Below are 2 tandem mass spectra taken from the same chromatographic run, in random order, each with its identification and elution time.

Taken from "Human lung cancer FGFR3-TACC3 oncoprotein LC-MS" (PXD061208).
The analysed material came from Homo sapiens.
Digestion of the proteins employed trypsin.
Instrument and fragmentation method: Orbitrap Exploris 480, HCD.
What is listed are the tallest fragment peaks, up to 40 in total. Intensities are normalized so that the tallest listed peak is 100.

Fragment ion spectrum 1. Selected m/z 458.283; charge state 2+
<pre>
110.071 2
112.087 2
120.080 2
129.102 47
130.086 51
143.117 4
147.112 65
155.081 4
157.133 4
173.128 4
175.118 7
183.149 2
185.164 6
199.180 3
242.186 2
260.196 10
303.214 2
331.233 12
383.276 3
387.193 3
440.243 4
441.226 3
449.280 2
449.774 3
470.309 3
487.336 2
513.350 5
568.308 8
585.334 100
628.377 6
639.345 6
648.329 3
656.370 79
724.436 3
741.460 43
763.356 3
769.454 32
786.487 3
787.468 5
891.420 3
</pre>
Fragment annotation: 147.112 -> y1, 260.196 -> y2, 331.233 -> y3, 383.276 -> b3, 470.309 -> b4, 585.334 -> b5, 656.370 -> b6, 769.454 -> b7, 129.102 -> y1-H2O, 130.086 -> y1-NH3, 242.186 -> y2-H2O, 568.308 -> b5-NH3, 639.345 -> b6-NH3, 628.377 -> a6, 741.460 -> a7, 449.280 -> prec-H2O 2+, 449.774 -> prec-NH3 2+, 112.087 -> imm R-NH3
Call: RLISDALK (99%)
tR = 23.8 min

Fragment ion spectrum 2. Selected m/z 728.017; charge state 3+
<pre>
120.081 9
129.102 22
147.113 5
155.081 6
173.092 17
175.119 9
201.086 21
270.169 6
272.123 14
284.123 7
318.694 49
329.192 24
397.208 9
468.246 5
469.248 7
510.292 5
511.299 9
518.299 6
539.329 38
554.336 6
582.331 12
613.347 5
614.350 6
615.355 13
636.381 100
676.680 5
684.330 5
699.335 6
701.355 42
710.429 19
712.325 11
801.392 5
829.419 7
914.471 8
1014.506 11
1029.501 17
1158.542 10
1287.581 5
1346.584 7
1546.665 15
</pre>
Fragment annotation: 175.119 -> y1, 329.192 -> y3, 539.329 -> y5, 270.169 -> y5 2+, 636.381 -> y6, 318.694 -> y6 2+, 201.086 -> b2, 272.123 -> b3, 801.392 -> b7, 914.471 -> b8, 1029.501 -> b9, 1158.542 -> b10, 1287.581 -> b11, 1546.665 -> b14, 173.092 -> a2, 155.081 -> internal PG
Call: AEALMRELDEEGSDPPLPGR (99%)
tR = 38.2 min